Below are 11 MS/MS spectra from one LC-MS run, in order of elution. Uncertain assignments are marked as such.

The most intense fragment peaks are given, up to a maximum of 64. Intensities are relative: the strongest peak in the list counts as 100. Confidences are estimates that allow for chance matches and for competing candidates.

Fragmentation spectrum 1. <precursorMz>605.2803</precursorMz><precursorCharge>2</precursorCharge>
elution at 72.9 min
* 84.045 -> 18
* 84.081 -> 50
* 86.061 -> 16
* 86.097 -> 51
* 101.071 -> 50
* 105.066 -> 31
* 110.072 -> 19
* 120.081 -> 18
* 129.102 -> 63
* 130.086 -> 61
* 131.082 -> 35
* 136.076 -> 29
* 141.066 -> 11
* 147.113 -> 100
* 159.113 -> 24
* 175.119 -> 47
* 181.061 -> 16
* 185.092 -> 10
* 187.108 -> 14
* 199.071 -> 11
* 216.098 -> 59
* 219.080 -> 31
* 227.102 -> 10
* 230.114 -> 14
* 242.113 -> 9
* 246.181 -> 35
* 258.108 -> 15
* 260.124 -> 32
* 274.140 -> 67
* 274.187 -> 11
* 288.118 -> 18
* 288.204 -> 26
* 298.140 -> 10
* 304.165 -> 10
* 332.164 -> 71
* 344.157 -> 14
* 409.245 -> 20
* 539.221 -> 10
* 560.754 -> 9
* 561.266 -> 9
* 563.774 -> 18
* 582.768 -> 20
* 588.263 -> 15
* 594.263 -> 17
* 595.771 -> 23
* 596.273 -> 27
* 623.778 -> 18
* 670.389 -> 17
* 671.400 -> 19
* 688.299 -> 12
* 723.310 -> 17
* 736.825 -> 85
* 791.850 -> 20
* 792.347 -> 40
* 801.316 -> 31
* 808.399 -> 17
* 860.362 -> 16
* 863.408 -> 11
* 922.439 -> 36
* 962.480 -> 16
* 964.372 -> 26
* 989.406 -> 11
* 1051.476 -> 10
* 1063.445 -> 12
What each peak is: y1 at 147.113, y2 at 246.181, y3 at 409.245, y6 at 808.399, y7 at 922.439, y8 at 1051.476, b2 at 288.118, b4 at 539.221, b6 at 801.316, b7 at 964.372, b8 at 1063.445, y1-H2O at 129.102, y1-NH3 at 130.086, a1 at 131.082, a2 at 260.124, precursor-H2O 2+ at 596.273, E-H2O immonium at 84.045, K-NH3 immonium at 84.081, H immonium at 110.072, F immonium at 120.081, Y immonium at 136.076
Top hit: [+57.0215]-TENHFDYVK (confidence 0.70)

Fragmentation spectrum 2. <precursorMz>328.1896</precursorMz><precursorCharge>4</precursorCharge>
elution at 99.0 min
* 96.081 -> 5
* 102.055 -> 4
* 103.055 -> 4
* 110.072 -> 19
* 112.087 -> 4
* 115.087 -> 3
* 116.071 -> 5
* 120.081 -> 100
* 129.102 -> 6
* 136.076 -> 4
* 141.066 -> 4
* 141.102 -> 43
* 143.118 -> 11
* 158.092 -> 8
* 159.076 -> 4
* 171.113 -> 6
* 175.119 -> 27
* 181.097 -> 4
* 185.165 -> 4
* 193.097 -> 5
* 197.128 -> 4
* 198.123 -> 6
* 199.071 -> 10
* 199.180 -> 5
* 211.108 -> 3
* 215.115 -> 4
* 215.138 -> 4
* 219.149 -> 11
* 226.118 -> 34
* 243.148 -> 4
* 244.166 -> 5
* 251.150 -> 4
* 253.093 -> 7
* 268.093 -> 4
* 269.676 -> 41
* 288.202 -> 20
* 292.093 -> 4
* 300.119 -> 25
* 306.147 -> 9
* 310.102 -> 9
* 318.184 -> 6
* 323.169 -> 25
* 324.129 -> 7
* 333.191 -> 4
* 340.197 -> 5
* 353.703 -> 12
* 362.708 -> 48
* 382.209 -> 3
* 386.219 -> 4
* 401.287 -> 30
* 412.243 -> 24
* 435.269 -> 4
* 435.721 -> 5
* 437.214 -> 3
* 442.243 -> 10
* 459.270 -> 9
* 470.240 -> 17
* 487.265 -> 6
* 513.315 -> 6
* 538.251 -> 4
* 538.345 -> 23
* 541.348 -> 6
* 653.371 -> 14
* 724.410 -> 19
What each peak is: y1 at 175.119, y2 at 288.202, y3 at 401.287, y4 at 538.345, y4 2+ at 269.676, y5 at 653.371, y6 at 724.410, y6 2+ at 362.708, y7 2+ at 412.243, b2 at 243.148, b3 at 340.197, b4 at 487.265, y1-NH3 at 158.092, y5-H2O 2+ at 318.184, y6-H2O 2+ at 353.703, b2-NH3 at 226.118, b3-NH3 at 323.169, b4-NH3 at 470.240, a4 at 459.270, internal VA-CO at 143.118, internal VA at 171.113, internal HL at 251.150, internal DH at 253.093, internal ADH at 324.129, internal ADHL at 437.214, H immonium at 110.072, R-NH3 immonium at 112.087, F immonium at 120.081
Top hit: [+57.0215]-KGPFVADHLLR (confidence 0.65)

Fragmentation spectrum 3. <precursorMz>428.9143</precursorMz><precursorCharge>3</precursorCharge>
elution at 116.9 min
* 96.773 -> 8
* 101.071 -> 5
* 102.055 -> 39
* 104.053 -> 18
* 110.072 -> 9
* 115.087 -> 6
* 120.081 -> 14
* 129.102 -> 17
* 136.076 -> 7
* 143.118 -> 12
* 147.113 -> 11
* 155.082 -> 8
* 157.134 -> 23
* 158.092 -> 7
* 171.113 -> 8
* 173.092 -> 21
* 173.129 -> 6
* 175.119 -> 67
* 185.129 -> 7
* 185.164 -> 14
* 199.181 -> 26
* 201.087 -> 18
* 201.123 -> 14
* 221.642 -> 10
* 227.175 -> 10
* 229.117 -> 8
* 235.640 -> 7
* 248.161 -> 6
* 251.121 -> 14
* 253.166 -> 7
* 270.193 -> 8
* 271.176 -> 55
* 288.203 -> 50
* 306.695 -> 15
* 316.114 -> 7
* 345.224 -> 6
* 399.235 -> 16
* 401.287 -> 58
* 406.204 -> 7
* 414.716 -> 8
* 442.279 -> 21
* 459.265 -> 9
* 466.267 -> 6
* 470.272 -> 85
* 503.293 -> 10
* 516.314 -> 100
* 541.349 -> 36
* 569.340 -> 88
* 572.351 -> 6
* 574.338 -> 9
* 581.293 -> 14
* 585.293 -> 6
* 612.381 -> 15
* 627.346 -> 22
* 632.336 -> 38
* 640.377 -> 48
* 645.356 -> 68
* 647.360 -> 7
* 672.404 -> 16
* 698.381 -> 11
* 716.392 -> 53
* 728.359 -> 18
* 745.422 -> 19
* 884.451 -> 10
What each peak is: none made
Top hit: unidentified

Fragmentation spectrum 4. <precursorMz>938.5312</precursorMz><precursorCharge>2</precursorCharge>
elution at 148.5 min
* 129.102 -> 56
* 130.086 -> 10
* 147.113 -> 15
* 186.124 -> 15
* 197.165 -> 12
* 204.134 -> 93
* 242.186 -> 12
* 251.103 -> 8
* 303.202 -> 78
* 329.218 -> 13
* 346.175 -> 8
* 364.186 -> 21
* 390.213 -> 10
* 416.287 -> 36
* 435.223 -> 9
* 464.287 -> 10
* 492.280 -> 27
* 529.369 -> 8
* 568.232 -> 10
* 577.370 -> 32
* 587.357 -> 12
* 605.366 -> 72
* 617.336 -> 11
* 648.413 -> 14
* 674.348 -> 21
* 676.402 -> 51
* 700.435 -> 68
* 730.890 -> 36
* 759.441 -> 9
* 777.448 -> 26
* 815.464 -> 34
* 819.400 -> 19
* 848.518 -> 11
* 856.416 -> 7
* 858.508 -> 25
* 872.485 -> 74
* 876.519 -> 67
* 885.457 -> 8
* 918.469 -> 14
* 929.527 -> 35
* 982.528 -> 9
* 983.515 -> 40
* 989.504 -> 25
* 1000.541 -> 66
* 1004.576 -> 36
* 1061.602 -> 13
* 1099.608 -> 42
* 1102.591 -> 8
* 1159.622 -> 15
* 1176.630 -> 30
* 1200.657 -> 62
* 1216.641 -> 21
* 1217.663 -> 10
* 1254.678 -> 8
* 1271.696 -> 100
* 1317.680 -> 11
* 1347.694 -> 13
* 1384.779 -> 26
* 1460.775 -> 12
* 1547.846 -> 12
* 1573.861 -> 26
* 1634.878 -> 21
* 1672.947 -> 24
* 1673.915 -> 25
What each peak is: y1 at 147.113, y2 at 204.134, y14 at 1384.779, y15 at 1547.846, y16 at 1634.878, b2 at 242.186, b3 at 329.218, b4 at 492.280, y1-H2O at 129.102, y1-NH3 at 130.086, y2-H2O at 186.124, a4 at 464.287, precursor-H2O 2+ at 929.527
Top hit: KLSYVATVQGN[+0.9840]GNLLIGK (confidence 0.40) / KLSYVATVQ[+0.9840]GNGNLLIGK (confidence 0.20) / KLSYVATVQGNGN[+0.9840]LLIGK (confidence 0.10)

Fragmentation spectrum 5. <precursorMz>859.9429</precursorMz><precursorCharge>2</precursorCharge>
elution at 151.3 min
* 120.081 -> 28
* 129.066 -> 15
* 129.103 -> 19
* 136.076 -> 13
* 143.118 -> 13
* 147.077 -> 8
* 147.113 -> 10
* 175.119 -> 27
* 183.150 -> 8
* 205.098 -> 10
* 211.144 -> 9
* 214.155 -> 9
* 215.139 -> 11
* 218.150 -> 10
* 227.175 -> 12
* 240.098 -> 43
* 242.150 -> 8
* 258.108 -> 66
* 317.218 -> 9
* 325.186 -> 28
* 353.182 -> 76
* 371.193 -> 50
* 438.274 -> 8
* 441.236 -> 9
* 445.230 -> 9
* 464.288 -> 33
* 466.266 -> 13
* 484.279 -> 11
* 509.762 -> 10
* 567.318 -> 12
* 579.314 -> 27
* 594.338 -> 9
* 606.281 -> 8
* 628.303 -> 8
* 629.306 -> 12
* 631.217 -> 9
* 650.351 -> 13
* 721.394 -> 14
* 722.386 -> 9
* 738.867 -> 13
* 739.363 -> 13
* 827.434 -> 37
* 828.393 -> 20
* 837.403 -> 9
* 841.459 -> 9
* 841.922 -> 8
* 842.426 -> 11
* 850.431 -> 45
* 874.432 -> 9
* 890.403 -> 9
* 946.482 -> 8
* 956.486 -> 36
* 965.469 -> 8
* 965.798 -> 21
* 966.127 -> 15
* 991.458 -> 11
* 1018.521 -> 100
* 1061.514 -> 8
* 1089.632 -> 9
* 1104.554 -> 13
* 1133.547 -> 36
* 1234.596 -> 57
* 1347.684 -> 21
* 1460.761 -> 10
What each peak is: y1 at 175.119, y6 at 606.281, y8 at 890.403, y9 at 991.458, y10 at 1104.554, y14 2+ at 738.867, b2 at 242.150, y11-NH3 at 1234.596, a2 at 214.155, precursor-H2O 2+ at 850.431, F immonium at 120.081, y14 2+ 13C at 739.363
Top hit: QLGPAFLTFHGAESSR picked at isotope +1 (confidence 0.50)

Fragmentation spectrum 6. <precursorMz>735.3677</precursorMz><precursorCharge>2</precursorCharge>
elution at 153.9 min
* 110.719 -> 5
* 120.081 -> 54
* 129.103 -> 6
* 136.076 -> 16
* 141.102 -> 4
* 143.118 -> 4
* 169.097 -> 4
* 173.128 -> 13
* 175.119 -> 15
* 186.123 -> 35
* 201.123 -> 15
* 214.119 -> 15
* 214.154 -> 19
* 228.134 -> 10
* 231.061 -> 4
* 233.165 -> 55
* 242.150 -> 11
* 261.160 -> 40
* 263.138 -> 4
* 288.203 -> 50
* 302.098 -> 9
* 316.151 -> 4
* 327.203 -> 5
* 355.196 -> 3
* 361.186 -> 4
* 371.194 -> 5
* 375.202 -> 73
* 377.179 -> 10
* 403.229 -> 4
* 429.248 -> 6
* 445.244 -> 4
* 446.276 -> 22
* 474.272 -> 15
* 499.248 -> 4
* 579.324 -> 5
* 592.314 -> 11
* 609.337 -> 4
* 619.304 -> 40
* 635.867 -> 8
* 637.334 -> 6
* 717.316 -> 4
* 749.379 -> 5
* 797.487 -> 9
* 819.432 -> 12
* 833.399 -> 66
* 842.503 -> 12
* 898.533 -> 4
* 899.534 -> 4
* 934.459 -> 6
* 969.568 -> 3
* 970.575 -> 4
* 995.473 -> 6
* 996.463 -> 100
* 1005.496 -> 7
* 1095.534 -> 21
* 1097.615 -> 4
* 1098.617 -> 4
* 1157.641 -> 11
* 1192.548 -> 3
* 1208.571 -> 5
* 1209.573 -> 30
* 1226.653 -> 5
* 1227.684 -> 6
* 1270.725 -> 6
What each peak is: y1 at 175.119, y2 at 288.203, y3 at 403.229, y5 at 619.304, y7 at 833.399, y8 at 996.463, y9 at 1095.534, y10 at 1209.573, b2 at 261.160, b3 at 375.202, b4 at 474.272, b5 at 637.334, y10-NH3 at 1192.548, a2 at 233.165, a4 at 446.276, a5 at 609.337, internal NV-CO at 186.123, internal NV at 214.119, internal LN at 228.134, internal VY at 263.138, internal LNV at 327.203, internal NVY at 377.179, F immonium at 120.081, Y immonium at 136.076
Top hit: FLNVYVN[+0.9840]SEDIR (confidence 0.99)
Calculated mass: 1468.7198 Da
Precursor error: +0.7 ppm
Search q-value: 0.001

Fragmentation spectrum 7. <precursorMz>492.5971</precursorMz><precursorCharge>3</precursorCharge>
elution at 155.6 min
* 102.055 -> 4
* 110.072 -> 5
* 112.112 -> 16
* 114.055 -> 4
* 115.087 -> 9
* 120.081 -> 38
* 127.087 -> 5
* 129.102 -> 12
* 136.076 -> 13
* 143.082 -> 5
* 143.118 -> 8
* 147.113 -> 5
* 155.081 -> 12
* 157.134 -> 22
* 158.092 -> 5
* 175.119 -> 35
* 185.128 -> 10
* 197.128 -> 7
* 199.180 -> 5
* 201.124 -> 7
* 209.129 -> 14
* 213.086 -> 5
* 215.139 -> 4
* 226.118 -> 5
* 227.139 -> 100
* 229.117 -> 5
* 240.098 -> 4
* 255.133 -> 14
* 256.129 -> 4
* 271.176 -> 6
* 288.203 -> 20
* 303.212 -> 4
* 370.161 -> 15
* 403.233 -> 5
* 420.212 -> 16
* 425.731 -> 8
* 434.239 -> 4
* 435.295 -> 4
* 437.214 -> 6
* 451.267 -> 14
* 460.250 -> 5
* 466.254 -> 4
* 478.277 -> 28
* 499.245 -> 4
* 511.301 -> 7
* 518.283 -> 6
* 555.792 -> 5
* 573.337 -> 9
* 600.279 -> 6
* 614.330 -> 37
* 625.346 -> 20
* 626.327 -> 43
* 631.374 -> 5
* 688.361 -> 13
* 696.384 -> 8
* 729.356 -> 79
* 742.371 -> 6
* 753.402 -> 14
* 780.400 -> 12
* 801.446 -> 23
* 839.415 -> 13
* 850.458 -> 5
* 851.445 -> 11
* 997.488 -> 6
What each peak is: y1 at 175.119, y4 at 478.277, y5 at 625.346, y6 at 696.384, y7 at 753.402, y8 at 850.458, y8 2+ at 425.731, b4 at 511.301, b5 at 626.327, b7 at 780.400, b8 at 851.445, y1-NH3 at 158.092, internal PGA at 226.118, F immonium at 120.081
Top hit: [+57.0215]-RPSLDPGAFGVFR (confidence 0.55)

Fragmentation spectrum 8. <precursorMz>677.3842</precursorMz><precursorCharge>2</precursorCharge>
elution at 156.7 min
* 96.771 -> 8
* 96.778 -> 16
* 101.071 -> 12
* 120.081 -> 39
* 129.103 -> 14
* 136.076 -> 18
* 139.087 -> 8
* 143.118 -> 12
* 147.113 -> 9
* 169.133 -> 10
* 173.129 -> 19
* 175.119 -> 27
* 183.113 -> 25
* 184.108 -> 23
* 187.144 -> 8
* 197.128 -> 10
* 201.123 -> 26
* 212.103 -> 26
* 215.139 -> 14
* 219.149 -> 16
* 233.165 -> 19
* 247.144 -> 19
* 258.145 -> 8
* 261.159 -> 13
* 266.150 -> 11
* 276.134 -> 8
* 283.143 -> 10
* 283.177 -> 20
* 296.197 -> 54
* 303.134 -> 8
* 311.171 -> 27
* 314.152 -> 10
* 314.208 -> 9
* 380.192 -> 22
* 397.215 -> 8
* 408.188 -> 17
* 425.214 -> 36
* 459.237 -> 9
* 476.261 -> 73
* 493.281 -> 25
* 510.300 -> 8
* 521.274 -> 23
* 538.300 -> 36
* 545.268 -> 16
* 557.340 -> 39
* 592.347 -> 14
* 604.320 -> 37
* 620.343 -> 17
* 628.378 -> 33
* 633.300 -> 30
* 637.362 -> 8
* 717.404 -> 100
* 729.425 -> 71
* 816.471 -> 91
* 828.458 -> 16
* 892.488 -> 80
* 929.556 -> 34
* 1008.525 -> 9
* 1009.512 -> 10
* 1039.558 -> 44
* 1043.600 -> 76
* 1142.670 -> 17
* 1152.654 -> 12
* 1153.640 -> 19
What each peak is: y1 at 175.119, y4 at 476.261, y5 at 604.320, y6 at 717.404, y7 at 816.471, y8 at 929.556, y9 at 1043.600, y10 at 1142.670, b2 at 212.103, b3 at 311.171, b4 at 425.214, b5 at 538.300, b6 at 637.362, y4-NH3 at 459.237, b4-NH3 at 408.188, b5-NH3 at 521.274, b6-NH3 at 620.343, a2 at 184.108, a3 at 283.177, a5 at 510.300, internal PV-CO at 169.133, internal PV at 197.128, Q immonium at 101.071, F immonium at 120.081
Top hit: [+57.0215]-GPVNLVIQPGFR (confidence 0.60)

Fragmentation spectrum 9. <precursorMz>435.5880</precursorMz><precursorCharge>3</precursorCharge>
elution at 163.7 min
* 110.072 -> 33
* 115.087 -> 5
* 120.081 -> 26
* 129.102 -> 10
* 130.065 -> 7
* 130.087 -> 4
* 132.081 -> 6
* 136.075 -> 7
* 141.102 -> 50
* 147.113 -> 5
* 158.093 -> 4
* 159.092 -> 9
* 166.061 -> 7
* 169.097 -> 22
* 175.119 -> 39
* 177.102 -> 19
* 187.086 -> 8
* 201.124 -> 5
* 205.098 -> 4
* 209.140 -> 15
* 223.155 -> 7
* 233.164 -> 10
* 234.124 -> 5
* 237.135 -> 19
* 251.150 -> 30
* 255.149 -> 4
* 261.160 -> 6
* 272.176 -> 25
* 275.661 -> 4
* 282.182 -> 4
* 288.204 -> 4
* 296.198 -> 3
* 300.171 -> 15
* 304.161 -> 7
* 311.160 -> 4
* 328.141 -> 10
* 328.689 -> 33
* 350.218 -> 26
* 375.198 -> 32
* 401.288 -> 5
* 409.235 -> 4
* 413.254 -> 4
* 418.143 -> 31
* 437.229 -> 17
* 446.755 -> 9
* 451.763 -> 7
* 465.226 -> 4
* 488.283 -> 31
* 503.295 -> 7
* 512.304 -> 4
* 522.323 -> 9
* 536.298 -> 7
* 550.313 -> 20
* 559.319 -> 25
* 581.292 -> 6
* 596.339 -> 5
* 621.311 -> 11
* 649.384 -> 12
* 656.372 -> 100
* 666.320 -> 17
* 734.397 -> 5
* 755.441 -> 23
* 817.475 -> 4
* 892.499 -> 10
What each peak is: y1 at 175.119, y2 at 304.161, y3 at 375.198, y4 at 488.283, y6 at 755.441, y7 2+ at 451.763, y10 2+ at 596.339, b2 at 261.160, b7 at 817.475, b7 2+ at 409.235, y1-NH3 at 158.093, a2 at 233.164, F immonium at 120.081
Top hit: IFAAFPR[+14.0157]LAER (confidence 0.85)
Calculated mass: 1303.7401 Da
Precursor error: +1.6 ppm
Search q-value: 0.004

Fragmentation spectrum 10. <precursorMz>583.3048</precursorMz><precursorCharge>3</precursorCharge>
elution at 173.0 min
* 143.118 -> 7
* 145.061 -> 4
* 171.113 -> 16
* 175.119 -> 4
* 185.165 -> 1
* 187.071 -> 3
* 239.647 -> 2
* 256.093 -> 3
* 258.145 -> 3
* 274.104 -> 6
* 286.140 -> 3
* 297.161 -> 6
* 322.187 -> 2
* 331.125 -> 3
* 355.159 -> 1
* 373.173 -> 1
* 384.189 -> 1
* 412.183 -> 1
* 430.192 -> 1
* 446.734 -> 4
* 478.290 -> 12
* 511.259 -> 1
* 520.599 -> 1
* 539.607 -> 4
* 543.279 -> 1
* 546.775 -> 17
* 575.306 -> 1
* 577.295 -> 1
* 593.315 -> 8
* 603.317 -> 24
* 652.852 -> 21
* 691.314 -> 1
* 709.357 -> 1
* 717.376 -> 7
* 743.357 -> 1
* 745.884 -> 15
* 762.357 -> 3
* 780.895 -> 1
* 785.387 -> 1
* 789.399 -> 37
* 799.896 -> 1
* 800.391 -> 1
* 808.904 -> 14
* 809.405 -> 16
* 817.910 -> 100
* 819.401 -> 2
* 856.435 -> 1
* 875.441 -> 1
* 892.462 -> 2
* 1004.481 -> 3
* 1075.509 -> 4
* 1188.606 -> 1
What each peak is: none made
Top hit: no peptide assigned

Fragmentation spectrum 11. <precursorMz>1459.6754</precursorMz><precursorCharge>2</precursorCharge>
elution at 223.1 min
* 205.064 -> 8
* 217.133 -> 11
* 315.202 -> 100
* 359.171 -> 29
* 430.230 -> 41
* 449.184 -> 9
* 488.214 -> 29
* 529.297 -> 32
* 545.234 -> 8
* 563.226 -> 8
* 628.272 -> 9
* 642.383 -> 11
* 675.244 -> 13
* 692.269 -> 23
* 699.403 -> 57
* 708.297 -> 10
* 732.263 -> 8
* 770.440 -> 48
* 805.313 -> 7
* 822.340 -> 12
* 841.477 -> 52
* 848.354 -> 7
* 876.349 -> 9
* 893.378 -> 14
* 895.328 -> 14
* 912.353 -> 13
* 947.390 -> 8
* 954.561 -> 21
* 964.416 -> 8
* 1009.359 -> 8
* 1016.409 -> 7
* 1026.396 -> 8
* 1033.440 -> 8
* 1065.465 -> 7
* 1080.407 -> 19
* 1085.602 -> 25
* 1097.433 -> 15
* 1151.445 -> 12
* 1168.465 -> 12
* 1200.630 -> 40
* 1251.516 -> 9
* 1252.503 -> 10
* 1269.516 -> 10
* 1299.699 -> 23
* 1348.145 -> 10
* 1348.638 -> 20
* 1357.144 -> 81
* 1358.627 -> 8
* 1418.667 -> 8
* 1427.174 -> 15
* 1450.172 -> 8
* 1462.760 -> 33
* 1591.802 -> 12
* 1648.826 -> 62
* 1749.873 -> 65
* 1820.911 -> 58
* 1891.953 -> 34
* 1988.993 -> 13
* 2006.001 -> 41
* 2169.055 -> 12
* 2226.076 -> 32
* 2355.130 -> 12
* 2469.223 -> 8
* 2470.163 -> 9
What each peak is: y3 at 315.202, y4 at 430.230, y5 at 529.297, y6 at 642.383, y7 at 699.403, y8 at 770.440, y9 at 841.477, y10 at 954.561, b10-NH3 at 1065.465, b12-NH3 at 1251.516
Top hit: AKSFNEGYNAAN[+0.9840]GDYVDM[+15.9949]LAAGIVDPAK (confidence 0.40) / AKSFNEGYN[+0.9840]AANGDYVDM[+15.9949]LAAGIVDPAK (confidence 0.15) / AKSFN[+0.9840]EGYNAANGDYVDM[+15.9949]LAAGIVDPAK (confidence 0.10)

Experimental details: Conditions of this sample: organism: Synechococcus; treatment: cyanophage infection. Proteolysis: trypsin. Instrument: Q Exactive (fragmentation by HCD).